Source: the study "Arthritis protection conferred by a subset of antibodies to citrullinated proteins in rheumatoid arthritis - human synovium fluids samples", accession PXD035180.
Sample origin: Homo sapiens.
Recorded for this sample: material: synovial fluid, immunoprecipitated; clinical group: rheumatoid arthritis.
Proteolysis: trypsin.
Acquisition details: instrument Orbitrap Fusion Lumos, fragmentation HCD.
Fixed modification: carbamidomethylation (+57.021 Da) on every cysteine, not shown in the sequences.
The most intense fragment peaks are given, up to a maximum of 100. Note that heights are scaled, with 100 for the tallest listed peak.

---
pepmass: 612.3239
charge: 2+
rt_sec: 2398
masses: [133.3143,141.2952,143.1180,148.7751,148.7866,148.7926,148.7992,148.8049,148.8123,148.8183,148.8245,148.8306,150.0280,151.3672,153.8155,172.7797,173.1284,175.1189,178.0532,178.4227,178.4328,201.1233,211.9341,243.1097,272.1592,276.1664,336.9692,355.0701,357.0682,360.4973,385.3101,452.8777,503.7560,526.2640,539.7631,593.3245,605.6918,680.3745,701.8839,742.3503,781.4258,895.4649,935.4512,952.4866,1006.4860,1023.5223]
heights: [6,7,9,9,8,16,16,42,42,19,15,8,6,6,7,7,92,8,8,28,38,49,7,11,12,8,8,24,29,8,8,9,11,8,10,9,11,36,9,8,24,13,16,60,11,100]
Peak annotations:
y1	175.1189
y2	276.1664
y5	680.3745
y6	781.4258
y7	895.4649
y8	952.4866
y9	1023.5223
b2	201.1233
b3	272.1592
y8-NH3	935.4512
y9-NH3 2+	503.7560
b6-H2O	526.2640
a2	173.1284
int(AGN)	243.1097
Best candidate: SLAGNTYQLTR - 99%
Modified residues: none
Elemental formula: C52H86N16O18
Calculated monoisotopic mass: 1222.6306 Da
Cleavages seen: 7 of 10
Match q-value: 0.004
Protein match: Apolipoprotein L1 (APOL1, O14791)
Residues: 267-277
Taxon: Homo sapiens
Precursor neutral mass: 1222.633 Da
Stretches of unproven order: S1-L2, Y7-L9